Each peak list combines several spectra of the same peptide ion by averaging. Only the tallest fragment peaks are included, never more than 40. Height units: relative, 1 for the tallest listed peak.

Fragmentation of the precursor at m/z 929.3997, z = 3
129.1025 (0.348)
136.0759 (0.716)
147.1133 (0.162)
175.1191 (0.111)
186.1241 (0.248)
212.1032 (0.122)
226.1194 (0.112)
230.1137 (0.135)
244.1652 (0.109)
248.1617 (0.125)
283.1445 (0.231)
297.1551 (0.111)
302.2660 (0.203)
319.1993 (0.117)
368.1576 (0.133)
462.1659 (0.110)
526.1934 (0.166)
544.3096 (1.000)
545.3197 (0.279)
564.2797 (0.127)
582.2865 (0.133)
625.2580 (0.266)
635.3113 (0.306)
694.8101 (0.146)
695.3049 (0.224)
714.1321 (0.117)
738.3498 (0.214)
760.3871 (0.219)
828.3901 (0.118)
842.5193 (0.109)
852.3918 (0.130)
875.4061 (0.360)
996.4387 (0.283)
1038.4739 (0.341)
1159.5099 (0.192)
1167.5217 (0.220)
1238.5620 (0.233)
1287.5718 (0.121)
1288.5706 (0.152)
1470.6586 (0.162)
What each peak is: [(147.1133, "y1 +K"), (248.1617, "y2 +T"), (319.1993, "y3 +A"), (544.3096, "y5 +PQ"), (760.3871, "y7 +TD"), (875.4061, "y8 +D"), (1038.4739, "y9 +Y"), (1167.5217, "y10 +E"), (1238.5620, "y11 +A"), (526.1934, "b5"), (625.2580, "b6 +V"), (738.3498, "b7 +I"), (852.3918, "b8 +N"), (996.4387, "b10 +SG"), (1159.5099, "b11 +Y"), (1287.5718, "b12 +Q"), (694.8101, "b13++ +T"), (129.1025, "y1-H2O"), (212.1032, "internal QT-H2O"), (226.1194, "internal PQ"), (230.1137, "internal QT"), (297.1551, "internal PQA"), (462.1659, "internal TC[Carbamidomethyl]AE"), (136.0759, "imm(Y)"), (545.3197, "y5 isotope"), (695.3049, "b13++ isotope"), (1288.5706, "b12 isotope")]
Likeliest peptide: DDTGHVINSGYQTC[Carbamidomethyl]AEYDTDPQATK
Probability correct: 99%
Mods: carbamidomethylation on C14
Formula: C115H172N32O47S
Calculated mass: 2785.1773 Da
Backbone bonds with an ion: 17 of 24

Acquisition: Organism(s): Escherichia coli. Ion dissociation was performed by HCD.